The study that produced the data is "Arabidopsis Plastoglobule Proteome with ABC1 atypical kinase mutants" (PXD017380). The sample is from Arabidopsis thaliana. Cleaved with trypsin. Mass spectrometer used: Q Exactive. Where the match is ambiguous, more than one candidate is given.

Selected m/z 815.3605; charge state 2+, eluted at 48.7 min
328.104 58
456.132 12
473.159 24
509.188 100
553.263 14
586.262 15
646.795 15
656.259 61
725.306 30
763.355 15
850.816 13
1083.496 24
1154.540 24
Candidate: DNQDLQFIFPDDY
Probability correct: 0.90
Elemental formula: C74H100N16O26
Theoretical neutral mass: 1628.6995 Da
Precursor error: +4.3 ppm
Explained intensity: 49%
Observed mass: 1628.706 Da
Assignments: 456.132 = b4-NH3, 473.159 = b4, 509.188 = y4, 656.259 = y5
Probable second peptide in the scan: LYSIASSAIGDFGDSK/2 at m/z 815.90, with 553.263 = y5, 725.306 = y7, 1083.496 = y11, 1154.540 = y12